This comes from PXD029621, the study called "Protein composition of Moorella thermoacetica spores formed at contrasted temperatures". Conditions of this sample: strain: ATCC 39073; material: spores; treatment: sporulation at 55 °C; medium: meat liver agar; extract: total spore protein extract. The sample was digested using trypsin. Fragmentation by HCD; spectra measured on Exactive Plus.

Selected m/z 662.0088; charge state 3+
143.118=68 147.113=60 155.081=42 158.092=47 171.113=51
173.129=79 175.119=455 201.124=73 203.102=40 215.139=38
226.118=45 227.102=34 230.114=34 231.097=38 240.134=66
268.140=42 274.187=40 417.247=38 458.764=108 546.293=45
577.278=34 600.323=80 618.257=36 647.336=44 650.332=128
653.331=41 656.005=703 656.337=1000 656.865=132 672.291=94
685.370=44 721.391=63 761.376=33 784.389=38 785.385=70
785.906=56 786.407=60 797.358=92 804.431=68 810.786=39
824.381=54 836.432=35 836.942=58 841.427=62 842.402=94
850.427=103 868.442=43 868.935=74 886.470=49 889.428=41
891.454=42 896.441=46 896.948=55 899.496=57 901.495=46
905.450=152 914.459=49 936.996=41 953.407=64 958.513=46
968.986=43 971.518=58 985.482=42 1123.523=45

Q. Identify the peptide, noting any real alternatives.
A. QREEELGPETLREIER
Confidence in the match: 0.99

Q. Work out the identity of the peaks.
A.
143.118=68 [LG-CO internal] 147.113=60 [n/a] 155.081=42 [GP internal] 158.092=47 [y1-NH3] 171.113=51 [LG internal]
173.129=79 [n/a] 175.119=455 [y1] 201.124=73 [n/a] 203.102=40 [ET-CO internal] 215.139=38 [TL internal]
226.118=45 [n/a] 227.102=34 [PE internal] 230.114=34 [n/a] 231.097=38 [ET internal] 240.134=66 [n/a]
268.140=42 [b2-NH3] 274.187=40 [n/a] 417.247=38 [y3] 458.764=108 [y7 2+] 546.293=45 [y4]
577.278=34 [n/a] 600.323=80 [y10 2+] 618.257=36 [n/a] 647.336=44 [n/a] 650.332=128 [n/a]
653.331=41 [n/a] 656.005=703 [p-H2O 3+] 656.337=1000 [p-NH3 3+] 656.865=132 [y11 2+] 672.291=94 [b5]
685.370=44 [y5-NH3] 721.391=63 [y12 2+] 761.376=33 [n/a] 784.389=38 [b13 2+] 785.385=70 [b6]
785.906=56 [y13 2+] 786.407=60 [y13 2+ isotope] 797.358=92 [n/a] 804.431=68 [n/a] 810.786=39 [n/a]
824.381=54 [b7-H2O] 836.432=35 [n/a] 836.942=58 [n/a] 841.427=62 [y14-H2O 2+] 842.402=94 [b7]
850.427=103 [y14 2+] 868.442=43 [n/a] 868.935=74 [n/a] 886.470=49 [n/a] 889.428=41 [n/a]
891.454=42 [n/a] 896.441=46 [b15-H2O 2+] 896.948=55 [b15-NH3 2+] 899.496=57 [y7-NH3] 901.495=46 [n/a]
905.450=152 [b15 2+] 914.459=49 [n/a] 936.996=41 [n/a] 953.407=64 [n/a] 958.513=46 [n/a]
968.986=43 [n/a] 971.518=58 [n/a] 985.482=42 [n/a] 1123.523=45 [n/a]

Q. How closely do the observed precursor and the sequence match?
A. We calculate m/z 662.0080, so the error is +1.2 ppm.

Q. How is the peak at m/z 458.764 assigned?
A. The identity of the m/z 458.764 peak is y7 2+: the last 7 residues (TLREIER), charge 2+.

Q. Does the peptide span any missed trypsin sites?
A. 2, namely after R2 and R12.